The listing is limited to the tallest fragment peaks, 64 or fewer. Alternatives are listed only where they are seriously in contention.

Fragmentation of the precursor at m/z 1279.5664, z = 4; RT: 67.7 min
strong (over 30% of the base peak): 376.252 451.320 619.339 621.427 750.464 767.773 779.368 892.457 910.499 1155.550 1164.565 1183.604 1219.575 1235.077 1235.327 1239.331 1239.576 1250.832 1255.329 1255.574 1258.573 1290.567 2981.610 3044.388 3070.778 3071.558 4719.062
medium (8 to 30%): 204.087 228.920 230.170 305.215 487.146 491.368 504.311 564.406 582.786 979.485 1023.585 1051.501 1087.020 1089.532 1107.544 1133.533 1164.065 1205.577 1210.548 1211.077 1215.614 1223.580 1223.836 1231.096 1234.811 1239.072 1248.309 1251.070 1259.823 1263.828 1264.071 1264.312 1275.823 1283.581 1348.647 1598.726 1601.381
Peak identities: 451.320 [y1]; 564.406 [y2]; 621.427 [y3]; 750.464 [y4]; 910.499 [y5]; 1023.585 [y6]; 1183.604 [y7]; 376.252 [b1]; 504.311 [b2]; 619.339 [b3]; 779.368 [b4]; 892.457 [b5]; 979.485 [b6]; 1107.544 [b7]; 1164.565 [b8]; 1348.647 [b10]; 1051.501 [b17++]; 1087.020 [b18++]; 1155.550 [b19++]; 1219.575 [b20++]; 1598.726 [b26++]; 1290.567 [y19-H3PO4++]; 1089.532 [b7-H2O]; 305.215 [cleaved tag]
Candidate: [TMTpro]-AQDC[Carbamidomethyl]ISQGPSPTPTHGYAHQPPLM[Oxidation]HS[Phospho]ESM[Oxidation]EEDC[Carbamidomethyl]LC[Carbamidomethyl]EGLK[TMTpro]
Probability: 0.60
Other candidates: [TMTpro]-AQDC[Carbamidomethyl]ISQGPSPTPTHGYAHQPPLM[Oxidation]HSES[Phospho]M[Oxidation]EEDC[Carbamidomethyl]LC[Carbamidomethyl]EGLK[TMTpro] (confidence 0.40)
Too few site-determining ions to place the modification firmly.
Protein: Serine/threonine-protein kinase SIK3 (Sik3, Q6P4S6) | Position in protein: 1116-1154 | Species: Mus musculus

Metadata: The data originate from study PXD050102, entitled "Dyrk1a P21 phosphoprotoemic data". Biological source: Mus musculus. Digestion was done with trypsin. Acquisition details: instrument Orbitrap Fusion, fragmentation HCD.